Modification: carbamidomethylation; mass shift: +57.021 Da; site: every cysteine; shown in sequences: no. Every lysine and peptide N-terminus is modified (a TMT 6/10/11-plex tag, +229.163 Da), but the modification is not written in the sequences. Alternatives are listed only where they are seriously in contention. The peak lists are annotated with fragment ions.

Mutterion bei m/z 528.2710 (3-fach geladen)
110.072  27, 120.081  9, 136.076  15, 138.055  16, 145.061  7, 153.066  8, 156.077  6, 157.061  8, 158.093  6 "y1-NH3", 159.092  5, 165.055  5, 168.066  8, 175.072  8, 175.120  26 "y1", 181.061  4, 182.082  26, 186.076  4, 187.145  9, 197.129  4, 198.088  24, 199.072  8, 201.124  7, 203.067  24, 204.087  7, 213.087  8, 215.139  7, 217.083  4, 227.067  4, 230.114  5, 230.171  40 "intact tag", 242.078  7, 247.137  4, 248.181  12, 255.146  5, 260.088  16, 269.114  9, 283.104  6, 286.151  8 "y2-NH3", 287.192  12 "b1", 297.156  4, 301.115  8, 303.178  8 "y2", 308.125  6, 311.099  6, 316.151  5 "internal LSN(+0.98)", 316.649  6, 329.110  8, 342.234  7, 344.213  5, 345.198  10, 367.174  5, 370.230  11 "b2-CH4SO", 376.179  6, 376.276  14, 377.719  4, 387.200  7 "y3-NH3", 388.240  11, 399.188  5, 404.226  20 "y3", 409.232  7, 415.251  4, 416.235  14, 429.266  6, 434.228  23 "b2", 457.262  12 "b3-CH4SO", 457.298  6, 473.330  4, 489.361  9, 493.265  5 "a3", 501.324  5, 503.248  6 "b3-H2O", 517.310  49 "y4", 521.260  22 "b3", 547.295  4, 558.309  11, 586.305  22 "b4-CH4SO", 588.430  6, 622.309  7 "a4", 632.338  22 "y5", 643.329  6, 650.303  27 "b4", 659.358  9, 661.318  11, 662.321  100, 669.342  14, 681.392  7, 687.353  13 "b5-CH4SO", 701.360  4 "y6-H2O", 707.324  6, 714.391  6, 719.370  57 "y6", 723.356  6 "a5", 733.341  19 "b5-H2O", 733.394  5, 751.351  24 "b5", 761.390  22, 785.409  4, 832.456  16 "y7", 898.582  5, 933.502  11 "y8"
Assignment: GM(+15.99)SETLSN(+0.98)LTQR
Probability correct: 0.99
Competing matches: n/a
Elemental formula: C61[13C]4H112N17[15N]O25S; Theoretical neutral mass: 1581.7871 Da; Mass error: +2.6 ppm; Explained intensity: 41%; Bonds covered: 11 of 11; Observed mass: 1581.791 Da; Residues whose order the peaks leave open: none

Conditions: Sampled organism(s): Mus musculus. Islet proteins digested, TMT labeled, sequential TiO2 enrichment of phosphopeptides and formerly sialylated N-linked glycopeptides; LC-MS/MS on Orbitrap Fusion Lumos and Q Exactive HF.